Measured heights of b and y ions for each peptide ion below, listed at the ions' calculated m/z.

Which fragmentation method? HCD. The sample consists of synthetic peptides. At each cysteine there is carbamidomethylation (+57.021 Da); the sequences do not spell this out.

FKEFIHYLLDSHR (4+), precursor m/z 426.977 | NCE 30
156.593:37 y2++,
175.119:48 y1,
200.109:98 y3++,
257.622:9 y4++,
276.171:13 b2,
312.178:33 y2,
314.164:12 y5++,
347.514:6 y8+++,
370.706:8 y6++,
399.210:77 y3,
401.716:18 b6++,
405.213:10 b3,
434.231:3 y10+++,
452.238:11 y7++,
465.243:6 b11+++,
477.246:2 y11+++,
483.248:11 b7++,
514.237:100 y4,
519.944:9 y12+++,
520.767:38 y8++,
539.790:12 b8++,
552.282:8 b4,
577.309:10 y9++,
627.321:78 y5,
650.844:8 y10++,
653.845:3 b10++,
665.366:6 b5,
715.365:10 y11++,
740.405:46 y6,
802.425:12 b6,
903.468:31 y7,
965.488:3 b7,
1040.527:6 y8

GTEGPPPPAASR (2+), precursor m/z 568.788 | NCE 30
159.076:11 b2,
175.119:1 y1,
262.151:1 y2,
288.119:3 b3,
299.669:11 y6++,
333.188:1 y3,
345.140:6 b4,
348.195:20 y7++,
396.722:100 y8++,
404.225:1 y4,
425.233:5 y9++,
442.193:2 b5,
501.278:10 y5,
539.246:1 b6,
598.331:38 y6,
695.383:77 y7,
792.436:52 y8,
849.458:34 y9,
978.500:5 y10

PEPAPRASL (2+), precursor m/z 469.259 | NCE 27
132.102:1 y1,
227.103:40 b2,
356.211:37 y7++,
395.193:1 b4,
543.325:11 y5,
711.415:100 y7,
840.457:4 y8